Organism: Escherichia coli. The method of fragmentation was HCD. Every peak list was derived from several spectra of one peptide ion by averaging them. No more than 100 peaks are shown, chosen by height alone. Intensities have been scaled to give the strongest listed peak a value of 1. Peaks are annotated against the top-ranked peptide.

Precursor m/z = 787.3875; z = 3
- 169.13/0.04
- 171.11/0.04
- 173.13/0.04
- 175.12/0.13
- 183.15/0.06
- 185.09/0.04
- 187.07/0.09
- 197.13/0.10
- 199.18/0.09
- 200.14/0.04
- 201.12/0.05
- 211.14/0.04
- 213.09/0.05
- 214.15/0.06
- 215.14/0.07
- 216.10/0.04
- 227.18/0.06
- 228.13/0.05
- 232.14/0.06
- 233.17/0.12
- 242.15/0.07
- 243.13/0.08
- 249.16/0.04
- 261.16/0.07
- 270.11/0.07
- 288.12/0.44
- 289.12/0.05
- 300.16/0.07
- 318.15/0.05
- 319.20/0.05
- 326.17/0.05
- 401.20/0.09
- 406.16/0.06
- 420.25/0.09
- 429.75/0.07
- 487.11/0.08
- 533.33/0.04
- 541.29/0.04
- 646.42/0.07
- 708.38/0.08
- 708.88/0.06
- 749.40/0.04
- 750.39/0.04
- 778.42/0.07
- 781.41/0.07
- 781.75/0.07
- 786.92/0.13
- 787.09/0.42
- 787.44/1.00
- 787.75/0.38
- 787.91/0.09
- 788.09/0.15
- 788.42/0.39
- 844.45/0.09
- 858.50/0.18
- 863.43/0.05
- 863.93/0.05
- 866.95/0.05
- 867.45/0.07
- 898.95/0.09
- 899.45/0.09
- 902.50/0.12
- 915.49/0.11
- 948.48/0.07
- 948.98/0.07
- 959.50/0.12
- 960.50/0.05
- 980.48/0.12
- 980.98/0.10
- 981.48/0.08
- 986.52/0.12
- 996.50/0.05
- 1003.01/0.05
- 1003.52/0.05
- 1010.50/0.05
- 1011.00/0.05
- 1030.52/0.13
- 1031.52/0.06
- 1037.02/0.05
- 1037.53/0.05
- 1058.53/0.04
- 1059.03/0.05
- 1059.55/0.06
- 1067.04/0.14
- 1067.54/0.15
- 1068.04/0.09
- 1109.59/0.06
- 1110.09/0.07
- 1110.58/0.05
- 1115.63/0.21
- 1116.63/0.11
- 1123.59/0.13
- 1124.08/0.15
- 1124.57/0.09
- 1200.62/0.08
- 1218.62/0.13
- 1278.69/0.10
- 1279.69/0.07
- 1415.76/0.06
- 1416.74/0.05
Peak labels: 319.20 (y3), 420.25 (y4), 533.33 (y5), 646.42 (y6), 858.50 (y8), 429.75 (y8 2+), 1115.63 (y11), 1278.69 (y12), 1415.76 (y13), 708.38 (y13 2+), 863.43 (y15 2+), 898.95 (y16 2+), 980.48 (y17 2+), 1037.02 (y18 2+), 288.12 (b3), 401.20 (b4), 200.14 (y2-H2O), 201.12 (y2-NH3), 866.95 (y16-CH4SO 2+), 948.48 (y17-CH4SO 2+), 270.11 (b3-H2O), 300.16 (internal GEL), 326.17 (internal PDL), 289.12 (b3 isotope), 708.88 (y13 2+ isotope), 863.93 (y15 2+ isotope), 867.45 (y16-CH4SO 2+ isotope), 899.45 (y16 2+ isotope), 948.98 (y17-CH4SO 2+ isotope), 980.98 (y17 2+ isotope), 981.48 (y17 2+ 2nd isotope), 1037.53 (y18 2+ isotope), 1116.63 (y11 isotope), 1279.69 (y12 isotope), 1416.74 (y13 isotope)
Rank 1: TGELYAYM[Oxidation]HYGVTPDLLTTAK
Reliability: almost certain
Mods: oxidation on M8 | Formula: C107H162N24O34S | Source protein: Succinylornithine transaminase (astC, P77581) | Residues: 232-252 | Species: Escherichia coli | Order taken from the database: T1-E3, Y7-M8, G11-T13, P14-D15, T19-K21